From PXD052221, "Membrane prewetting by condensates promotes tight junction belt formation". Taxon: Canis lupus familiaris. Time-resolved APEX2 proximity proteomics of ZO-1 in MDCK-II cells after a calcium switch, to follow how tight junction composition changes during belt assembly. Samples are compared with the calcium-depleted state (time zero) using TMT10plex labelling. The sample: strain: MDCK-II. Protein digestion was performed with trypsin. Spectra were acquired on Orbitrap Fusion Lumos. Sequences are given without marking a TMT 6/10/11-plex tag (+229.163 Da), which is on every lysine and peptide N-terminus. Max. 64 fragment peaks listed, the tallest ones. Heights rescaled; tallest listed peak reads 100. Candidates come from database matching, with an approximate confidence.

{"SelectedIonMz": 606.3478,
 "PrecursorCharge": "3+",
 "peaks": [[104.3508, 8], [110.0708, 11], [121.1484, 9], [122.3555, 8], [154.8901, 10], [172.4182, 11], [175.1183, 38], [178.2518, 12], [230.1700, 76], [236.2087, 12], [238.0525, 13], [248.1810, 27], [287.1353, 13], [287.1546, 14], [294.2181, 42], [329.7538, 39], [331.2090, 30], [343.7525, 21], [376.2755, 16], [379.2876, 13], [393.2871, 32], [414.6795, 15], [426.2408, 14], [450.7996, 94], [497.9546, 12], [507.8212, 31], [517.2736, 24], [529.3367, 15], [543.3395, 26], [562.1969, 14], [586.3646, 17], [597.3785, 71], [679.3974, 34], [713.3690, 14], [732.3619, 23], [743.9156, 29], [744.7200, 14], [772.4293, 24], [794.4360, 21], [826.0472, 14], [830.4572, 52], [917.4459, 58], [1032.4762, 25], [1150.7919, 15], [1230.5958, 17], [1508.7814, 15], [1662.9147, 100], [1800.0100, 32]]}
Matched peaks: {"y(1)": 175.1183, "cleaved tag": 230.1700, "internal ASQ": 287.1353, "b(1)++": 294.2181, "y(3)": 331.2090, "b(2)++": 343.7525, "b(3)++": 393.2871, "b(4)++": 450.7996, "b(5)++": 507.8212, "y(5)": 517.2736, "b(6)++": 543.3395, "b(9)++": 679.3974, "y(7)": 732.3619, "b(10)++": 743.9156, "b(11)++": 772.4293, "y(9)": 917.4459, "y(10)": 1032.4762}
Candidate: KVVDNASQGEGVR
Assignment confidence: very strong, 99%
Other possibilities: none
Mods: only the fixed ones; Elemental formula: C71[13C]8H135N21[15N]2O25; Measured neutral mass: 1816.022 Da; Residues the ladder does not order: S7-Q8